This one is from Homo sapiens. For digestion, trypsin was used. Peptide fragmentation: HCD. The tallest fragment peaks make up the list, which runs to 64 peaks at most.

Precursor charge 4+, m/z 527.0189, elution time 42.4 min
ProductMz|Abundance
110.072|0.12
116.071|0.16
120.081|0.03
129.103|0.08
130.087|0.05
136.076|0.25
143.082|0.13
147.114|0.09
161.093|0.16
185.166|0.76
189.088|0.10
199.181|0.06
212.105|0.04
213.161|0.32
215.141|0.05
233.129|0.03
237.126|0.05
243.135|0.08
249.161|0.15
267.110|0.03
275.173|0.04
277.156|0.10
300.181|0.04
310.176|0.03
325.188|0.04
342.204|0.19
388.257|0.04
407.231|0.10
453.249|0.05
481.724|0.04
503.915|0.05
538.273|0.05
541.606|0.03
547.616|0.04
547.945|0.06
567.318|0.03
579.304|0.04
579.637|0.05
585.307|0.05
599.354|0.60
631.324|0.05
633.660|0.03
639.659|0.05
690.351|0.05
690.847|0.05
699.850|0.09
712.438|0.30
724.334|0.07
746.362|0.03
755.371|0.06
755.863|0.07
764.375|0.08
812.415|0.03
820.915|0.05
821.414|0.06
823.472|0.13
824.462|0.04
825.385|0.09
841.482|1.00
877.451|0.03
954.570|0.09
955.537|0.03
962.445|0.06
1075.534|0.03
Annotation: y1+ +K = 147.114 | y2+ +Y = 310.176 | y3+ +P = 407.231 | y4+ +M = 538.273 | y6+ +GE = 724.334 | y7+ +T = 825.385 | y8+ +H = 962.445 | y8++ = 481.724 | y9+ +I = 1075.534 | y11++ +SV = 631.324 | y12++ +H = 699.850 | y13++ +Q(+0.98) = 764.375 | y14++ +I = 820.915 | y14+++ = 547.616 | y15++ +L = 877.451 | y15+++ = 585.307 | y16+++ +Y = 639.659 | b2+ +ST = 189.088 | y1-H2O+ = 129.103 | y1-NH3+ = 130.087 | y12-H2O++ = 690.847 | y13-H2O++ = 755.371 | y13-NH3++ = 755.863 | a2+ = 161.093 | immonium H = 110.072 | immonium Y = 136.076 | y14++ isotope = 821.414
Rank 1: STYLIQ(+0.98)HSVIHTGEMPYK, 0.99
Mods: deamidation on Q6 | Chemical formula: C95H145N23O29S | Precursor mass error: +7.9 ppm | Intensity explained: 29% | Source protein: Zinc finger protein 550 (ZNF550, Q7Z398)